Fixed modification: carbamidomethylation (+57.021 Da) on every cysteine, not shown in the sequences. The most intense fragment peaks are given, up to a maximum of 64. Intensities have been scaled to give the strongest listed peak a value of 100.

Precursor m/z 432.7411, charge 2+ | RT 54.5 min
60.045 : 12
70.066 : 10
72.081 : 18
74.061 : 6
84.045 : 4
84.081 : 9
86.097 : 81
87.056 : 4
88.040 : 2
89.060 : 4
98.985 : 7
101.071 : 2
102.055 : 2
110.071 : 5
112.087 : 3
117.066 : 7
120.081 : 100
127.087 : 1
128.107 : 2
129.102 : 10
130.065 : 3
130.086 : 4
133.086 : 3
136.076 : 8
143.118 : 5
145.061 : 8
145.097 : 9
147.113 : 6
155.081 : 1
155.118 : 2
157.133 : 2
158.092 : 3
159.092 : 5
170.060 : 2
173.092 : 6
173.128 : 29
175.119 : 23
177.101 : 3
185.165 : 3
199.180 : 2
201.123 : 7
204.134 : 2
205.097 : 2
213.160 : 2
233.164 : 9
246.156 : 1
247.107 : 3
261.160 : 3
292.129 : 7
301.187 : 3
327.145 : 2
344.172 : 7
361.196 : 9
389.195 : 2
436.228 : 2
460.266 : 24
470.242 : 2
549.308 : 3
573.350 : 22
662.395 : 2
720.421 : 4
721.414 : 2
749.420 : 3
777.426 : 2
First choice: SGFLVWR
Est. probability: 99%
Other possibilities: none found
Error: +2.6 ppm | Share of listed intensity explained: 65% | Bonds covered: 5 of 6 | Residues the ladder does not order: S1-G2
Assignments: 175.119: y1, 361.196: y2, 460.266: y3, 573.350: y4, 720.421: y5, 145.061: b2, 292.129: b3, 158.092: y1-NH3, 344.172: y2-NH3, 60.045: a1, 117.066: a2, 177.101: int(GF-CO), 185.165: int(LV-CO), 205.097: int(GF), 213.160: int(LV), 233.164: int(FL-CO), 261.160: int(FL), 72.081: imm V, 86.097: imm L/I, 112.087: imm R-NH3, 120.081: imm F, 159.092: imm W

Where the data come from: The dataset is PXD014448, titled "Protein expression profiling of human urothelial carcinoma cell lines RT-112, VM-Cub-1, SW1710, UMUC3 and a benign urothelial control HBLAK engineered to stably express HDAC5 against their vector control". Organism(s): Homo sapiens. The study examines how stable lentiviral overexpression of HDAC5 changes the proteome of four urothelial carcinoma cell lines (RT112, VM-Cub-1, SW1710, UM-UC-3), each compared with its vector-only control. A benign immortalized urothelial cell line (HBLAK) with vector only was included as a non-cancerous reference. The digestion used trypsin. Run on Q Exactive, fragmented with HCD.